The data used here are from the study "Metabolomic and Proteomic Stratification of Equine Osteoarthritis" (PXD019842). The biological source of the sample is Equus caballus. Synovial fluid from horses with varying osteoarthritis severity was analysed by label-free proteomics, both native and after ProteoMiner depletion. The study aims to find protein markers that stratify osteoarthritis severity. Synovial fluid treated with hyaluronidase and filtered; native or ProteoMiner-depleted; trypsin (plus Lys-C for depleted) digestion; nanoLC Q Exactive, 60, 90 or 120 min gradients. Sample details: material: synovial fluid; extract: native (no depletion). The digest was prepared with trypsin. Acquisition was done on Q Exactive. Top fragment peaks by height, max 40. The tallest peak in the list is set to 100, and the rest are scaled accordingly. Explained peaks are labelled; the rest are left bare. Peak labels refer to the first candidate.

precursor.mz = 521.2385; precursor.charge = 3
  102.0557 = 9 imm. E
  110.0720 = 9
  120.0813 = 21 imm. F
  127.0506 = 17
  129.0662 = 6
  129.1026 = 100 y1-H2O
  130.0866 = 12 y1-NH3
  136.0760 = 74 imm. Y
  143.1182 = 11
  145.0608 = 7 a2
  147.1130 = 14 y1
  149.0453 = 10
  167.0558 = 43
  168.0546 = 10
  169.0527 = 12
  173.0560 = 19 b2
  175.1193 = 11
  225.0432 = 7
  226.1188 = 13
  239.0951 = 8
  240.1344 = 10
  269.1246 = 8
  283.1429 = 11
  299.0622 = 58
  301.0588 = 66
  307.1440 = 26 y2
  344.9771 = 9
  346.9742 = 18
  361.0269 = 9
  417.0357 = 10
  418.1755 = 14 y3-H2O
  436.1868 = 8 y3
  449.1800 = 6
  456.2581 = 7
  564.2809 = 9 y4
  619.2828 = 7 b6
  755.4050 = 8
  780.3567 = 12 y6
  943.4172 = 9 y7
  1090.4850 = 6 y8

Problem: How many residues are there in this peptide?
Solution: Residue count: 13.

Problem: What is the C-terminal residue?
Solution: That is lysine (K).

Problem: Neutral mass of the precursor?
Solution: The calculation (m/z − 1.00728) × 3 returns 1560.694 Da.

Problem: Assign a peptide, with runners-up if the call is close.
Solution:
* GN[Deamidated]GNKFYSEKEC[Carbamidomethyl]K (prob. 98%)

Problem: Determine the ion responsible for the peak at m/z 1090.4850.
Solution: Peak m/z 1090.4850 -> y8: the last 8 residues (FYSEKECK), charge 1+.